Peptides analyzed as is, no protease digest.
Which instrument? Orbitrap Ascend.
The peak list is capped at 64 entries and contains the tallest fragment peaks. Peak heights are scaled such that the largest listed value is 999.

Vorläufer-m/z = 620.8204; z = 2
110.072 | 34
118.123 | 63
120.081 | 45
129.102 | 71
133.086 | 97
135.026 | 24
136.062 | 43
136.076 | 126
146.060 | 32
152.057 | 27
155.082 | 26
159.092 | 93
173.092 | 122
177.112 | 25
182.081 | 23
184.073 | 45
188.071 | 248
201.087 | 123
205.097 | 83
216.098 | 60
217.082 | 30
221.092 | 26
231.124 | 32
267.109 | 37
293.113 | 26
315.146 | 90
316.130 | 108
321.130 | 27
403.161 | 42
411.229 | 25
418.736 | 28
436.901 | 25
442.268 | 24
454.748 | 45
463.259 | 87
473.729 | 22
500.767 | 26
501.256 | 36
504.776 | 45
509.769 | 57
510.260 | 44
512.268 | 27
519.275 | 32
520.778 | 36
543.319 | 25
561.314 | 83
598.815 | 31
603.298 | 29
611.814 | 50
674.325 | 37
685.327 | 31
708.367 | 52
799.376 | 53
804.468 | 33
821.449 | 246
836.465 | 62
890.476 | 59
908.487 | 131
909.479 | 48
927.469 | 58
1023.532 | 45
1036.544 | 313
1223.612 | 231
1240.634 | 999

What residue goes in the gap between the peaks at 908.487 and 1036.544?
The residue matching the gap of 128.057 is glutamine (Q), residue mass 128.059.

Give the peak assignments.
205.097 [y1+] | 799.376 [y6+] | 927.469 [y7+] | 520.778 [y8++] | 201.087 [b2+] | 442.268 [b4+] | 708.367 [b6+] | 821.449 [b7+] | 411.229 [b7++] | 908.487 [b8+] | 454.748 [b8++] | 1036.544 [b9+] | 315.146 [y2-H2O+] | 316.130 [y2-NH3+] | 403.161 [y3-NH3+] | 1023.532 [y8-NH3+] | 512.268 [y8-NH3++] | 561.314 [b5-H2O+] | 890.476 [b8-H2O+] | 509.769 [b9-H2O++] | 510.260 [b9-NH3++] | 173.092 [a2+] | 611.814 [precursor-H2O++] | 1240.634 [precursor+] | 110.072 [imm H] | 159.092 [imm W]

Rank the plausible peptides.
* AELKHELSQW (99%)

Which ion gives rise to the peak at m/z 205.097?
m/z 205.097 is labelled y1+, which refers to the last residue (W), charge 1+.

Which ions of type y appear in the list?
y1, y6, y7 and y8.

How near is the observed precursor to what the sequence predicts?
By calculation the m/z is 620.8197, which means an error of +1.2 ppm.

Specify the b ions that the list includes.
b2, b4, b6, b7, b8 and b9.